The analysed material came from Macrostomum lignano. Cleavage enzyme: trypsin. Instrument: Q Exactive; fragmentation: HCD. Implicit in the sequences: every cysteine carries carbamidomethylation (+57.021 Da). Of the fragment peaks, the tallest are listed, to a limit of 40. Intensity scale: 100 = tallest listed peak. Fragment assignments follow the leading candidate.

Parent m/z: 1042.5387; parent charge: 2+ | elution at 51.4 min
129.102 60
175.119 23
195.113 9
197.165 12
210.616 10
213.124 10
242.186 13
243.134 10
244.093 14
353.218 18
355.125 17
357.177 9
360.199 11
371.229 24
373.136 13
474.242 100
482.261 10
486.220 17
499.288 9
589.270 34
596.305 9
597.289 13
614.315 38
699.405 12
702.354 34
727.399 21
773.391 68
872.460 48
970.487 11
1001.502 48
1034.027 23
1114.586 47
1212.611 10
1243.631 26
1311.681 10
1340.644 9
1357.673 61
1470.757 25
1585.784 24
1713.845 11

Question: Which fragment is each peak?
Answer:
175.119: y(1)
242.186: b(2)
243.134: internal LE
244.093: internal QD
353.218: b(3)-H2O
355.125: internal EQD-H2O
357.177: internal QDI
360.199: y(3)
371.229: b(3)
373.136: internal EQD
474.242: y(4)
482.261: b(4)-NH3
486.220: internal LEQD
499.288: b(4)
589.270: y(5)
596.305: b(5)-H2O
597.289: b(5)-NH3
614.315: b(5)
699.405: a(6)
702.354: y(6)
727.399: b(6)
773.391: y(7)
872.460: y(8)
970.487: b(8)
1001.502: y(9)
1034.027: prec-NH3++
1114.586: y(10)
1212.611: b(10)
1243.631: y(11)
1311.681: b(11)
1340.644: y(12)-NH3
1357.673: y(12)
1470.757: y(13)
1585.784: y(14)
1713.845: y(15)

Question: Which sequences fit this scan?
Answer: KLEQDINELEVALDNANR [0.99]

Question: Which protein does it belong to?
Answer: Paramyosin (A0A1I8JI03), residues 1643 to 1660; the same sequence is also encoded elsewhere (other genes: 3).